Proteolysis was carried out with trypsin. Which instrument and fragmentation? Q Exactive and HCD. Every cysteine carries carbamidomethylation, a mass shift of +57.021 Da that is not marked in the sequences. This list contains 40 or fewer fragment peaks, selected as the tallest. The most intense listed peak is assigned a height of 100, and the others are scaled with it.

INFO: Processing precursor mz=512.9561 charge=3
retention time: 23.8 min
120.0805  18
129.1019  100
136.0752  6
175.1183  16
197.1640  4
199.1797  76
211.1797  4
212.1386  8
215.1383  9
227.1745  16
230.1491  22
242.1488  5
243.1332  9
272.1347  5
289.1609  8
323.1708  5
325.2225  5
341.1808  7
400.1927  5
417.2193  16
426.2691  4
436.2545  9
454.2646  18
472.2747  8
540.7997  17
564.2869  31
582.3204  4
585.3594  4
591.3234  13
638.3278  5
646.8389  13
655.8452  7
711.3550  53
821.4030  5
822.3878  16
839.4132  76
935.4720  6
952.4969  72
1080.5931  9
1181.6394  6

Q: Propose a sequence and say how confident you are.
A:
- LLETKLQFFQNR, high, 99%

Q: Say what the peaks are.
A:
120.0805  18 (imm(F))
129.1019  100 (unknown)
136.0752  6 (unknown)
175.1183  16 (y1)
197.1640  4 (unknown)
199.1797  76 (a2)
211.1797  4 (unknown)
212.1386  8 (int. TK-H2O)
215.1383  9 (int. LE-CO)
227.1745  16 (b2)
230.1491  22 (int. TK)
242.1488  5 (int. LQ)
243.1332  9 (int. LE)
272.1347  5 (y2-NH3)
289.1609  8 (y2)
323.1708  5 (unknown)
325.2225  5 (unknown)
341.1808  7 (unknown)
400.1927  5 (y3-NH3)
417.2193  16 (y3)
426.2691  4 (unknown)
436.2545  9 (unknown)
454.2646  18 (unknown)
472.2747  8 (int. LETK)
540.7997  17 (y8++)
564.2869  31 (y4)
582.3204  4 (y9-H2O++)
585.3594  4 (b5)
591.3234  13 (y9++)
638.3278  5 (unknown)
646.8389  13 (y10-H2O++)
655.8452  7 (y10++)
711.3550  53 (y5)
821.4030  5 (unknown)
822.3878  16 (y6-NH3)
839.4132  76 (y6)
935.4720  6 (y7-NH3)
952.4969  72 (y7)
1080.5931  9 (y8)
1181.6394  6 (y9)

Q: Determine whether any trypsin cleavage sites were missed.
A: Yes; the enzyme missed 1, after K5.

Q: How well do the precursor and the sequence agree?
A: Taking 512.9559 as the calculated m/z, the error equals +0.3 ppm.